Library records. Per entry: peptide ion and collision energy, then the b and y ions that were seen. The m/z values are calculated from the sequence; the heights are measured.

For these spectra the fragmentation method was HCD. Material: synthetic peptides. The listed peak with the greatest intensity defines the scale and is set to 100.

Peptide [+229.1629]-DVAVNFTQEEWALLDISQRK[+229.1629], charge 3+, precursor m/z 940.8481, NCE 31
345.197 33 b1
376.276 50 y1
430.779 100 y5^2
444.266 17 b2
515.303 33 b3
614.371 33 b4
728.414 33 b5
729.935 17 y10^2
875.482 33 b6
973.531 17 y14^2
975.578 17 y6
976.530 33 b7
1088.662 17 y7
1104.087 33 y16^2
1104.589 50 b8
1153.621 17 y17^2
1189.139 17 y18^2
1272.784 17 y9
1362.674 33 b10

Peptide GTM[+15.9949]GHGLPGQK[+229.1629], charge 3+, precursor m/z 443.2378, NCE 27
159.076 6 b2
252.671 4 y2^2
329.708 100 y4^2
376.276 53 y1
384.179 7 b8^2
412.690 6 b9^2
483.290 3 y7^2
500.192 2 b5
504.334 25 y2
511.801 4 y8^2
557.214 5 b6
561.356 41 y3
585.319 20 y9^2
658.409 21 y4
670.298 43 b7
824.372 6 b9

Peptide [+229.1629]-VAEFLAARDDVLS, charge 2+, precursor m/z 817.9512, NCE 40
219.134 6 y2
329.239 71 b1
400.276 36 b2
529.318 57 b3
544.327 6 b8^2
601.840 18 b9^2
659.354 100 b10^2
676.387 64 b4
704.357 5 y6
708.888 14 b11^2
765.430 7 b12^2
775.394 6 y7
789.471 43 b5
846.432 9 y8
860.508 32 b6
931.545 10 b7
959.516 5 y9
1106.584 13 y10
1235.627 7 y11
1306.664 16 y12
1317.700 2 b10
1416.768 3 b11

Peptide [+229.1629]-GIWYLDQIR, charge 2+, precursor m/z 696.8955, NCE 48
175.119 98 y1
287.192 100 b1
288.203 17 y2
400.276 94 b2
416.262 83 y3
531.289 9 y4
586.355 86 b3
644.373 5 y5
749.418 44 b4
807.436 6 y6
862.502 6 b5
977.529 17 b6
993.515 6 y7
1106.599 2 y8

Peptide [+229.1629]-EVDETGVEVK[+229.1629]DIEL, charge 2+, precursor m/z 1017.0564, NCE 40
359.213 100 b1
458.281 36 b2
573.308 93 b3
702.351 34 b4
772.932 10 b10^2
803.398 21 b5
830.446 59 b11^2
846.513 24 y5
860.420 41 b6
945.582 16 y6
951.509 8 b13^2
959.488 29 b7
1088.531 40 b8
1187.599 17 b9

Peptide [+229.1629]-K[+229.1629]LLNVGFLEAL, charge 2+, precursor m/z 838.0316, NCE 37
132.102 6 y1
203.139 4 y2
513.857 21 b5^2
542.368 100 b6^2
587.428 8 b1
615.902 84 b7^2
672.444 27 b8^2
700.512 5 b2
736.966 23 b9^2
772.484 3 b10^2
813.596 4 b3
927.639 9 b4
1026.708 4 b5
1083.729 8 b6
1230.797 5 b7
1343.881 1 b8

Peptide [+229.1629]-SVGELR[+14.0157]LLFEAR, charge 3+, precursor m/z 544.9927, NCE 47
175.119 74 y1
246.156 100 y2
317.202 31 b1
375.199 6 y3
416.271 20 b2
443.271 17 b6^2
473.292 35 b3
499.813 10 b7^2
516.322 7 y8^2
522.267 21 y4
556.355 14 b8^2
602.335 66 b4
609.354 4 y10^2
629.890 8 b9^2
635.351 27 y5
694.411 8 b10^2
715.419 12 b5
748.435 33 y6